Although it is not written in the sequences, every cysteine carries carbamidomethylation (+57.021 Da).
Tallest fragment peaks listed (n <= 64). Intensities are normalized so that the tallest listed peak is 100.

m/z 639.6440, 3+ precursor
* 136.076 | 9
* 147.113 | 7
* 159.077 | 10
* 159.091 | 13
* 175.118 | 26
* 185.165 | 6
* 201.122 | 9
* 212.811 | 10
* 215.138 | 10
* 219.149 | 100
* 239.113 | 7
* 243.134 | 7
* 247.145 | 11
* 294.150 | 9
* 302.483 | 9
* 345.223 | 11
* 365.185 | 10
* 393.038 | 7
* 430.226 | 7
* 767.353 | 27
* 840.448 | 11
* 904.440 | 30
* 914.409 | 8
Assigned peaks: [(147.113, "y(1)"), (159.091, "imm W"), (215.138, "int EL-CO"), (219.149, "a(2)"), (239.113, "int TH"), (243.134, "int EL"), (247.145, "b(2)"), (294.150, "y(2)"), (365.185, "y(3)"), (430.226, "y(4)-CH4SO"), (840.448, "y(8)-CH4SO"), (904.440, "y(8)")]
Top candidate: VFGWDTHGLPAELEAM[Oxidation]K
Est. probability: 90%
Modifications: oxidation on M16 | Molecular formula: C87H129N21O26S | Theoretical neutral mass: 1915.9138 Da | Share of listed intensity explained: 63% | Backbone bonds with an ion: 5 of 16 | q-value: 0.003 | Neutral mass: 1915.910 Da | Residues whose order the peaks leave open: V1-F2, G3-L9, P10-E14

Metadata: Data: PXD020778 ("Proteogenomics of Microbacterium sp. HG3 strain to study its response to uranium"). Sample origin: Microbacterium sp. Digestion enzyme: trypsin. The peptides were measured on Q Exactive HF.